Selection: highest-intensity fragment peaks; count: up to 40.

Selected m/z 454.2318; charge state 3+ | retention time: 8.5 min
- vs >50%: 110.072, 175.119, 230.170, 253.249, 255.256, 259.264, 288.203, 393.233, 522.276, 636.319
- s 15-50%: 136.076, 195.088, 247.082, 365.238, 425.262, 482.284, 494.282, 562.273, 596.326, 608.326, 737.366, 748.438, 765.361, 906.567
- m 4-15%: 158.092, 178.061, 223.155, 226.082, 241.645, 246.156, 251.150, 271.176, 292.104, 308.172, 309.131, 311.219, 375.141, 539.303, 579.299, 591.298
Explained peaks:
110.072  imm(H)
136.076  imm(Y)
158.092  y1-NH3
175.119  y1
195.088  int GH
223.155  int HI-CO
230.170  intact tag
241.645  y4^2
251.150  int HI
271.176  y2-NH3
288.203  y2
308.172  int GHI
309.131  int NGH
365.238  a1
393.233  b1
425.262  y3
482.284  y4
494.282  a2
522.276  b2
579.299  y5-NH3
596.326  y5
608.326  a3
636.319  b3
737.366  a4
765.361  b4
Match: (tmt)-YENENGHIR
Estimated confidence: almost certain
Alternatives: -
PTMs: a TMT 6/10/11-plex tag on the N-terminus
Error: +0.1 ppm
Cleavages seen: 8 of 8
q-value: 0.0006
Stretches of unproven order: none

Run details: The sample was prepared from Lathyrus oleraceus subsp. oleraceus. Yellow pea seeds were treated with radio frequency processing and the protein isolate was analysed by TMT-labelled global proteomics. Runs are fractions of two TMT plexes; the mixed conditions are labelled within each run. Experimental condition: material: seed protein isolate. Digestion: trypsin. The measurements were made on Q Exactive.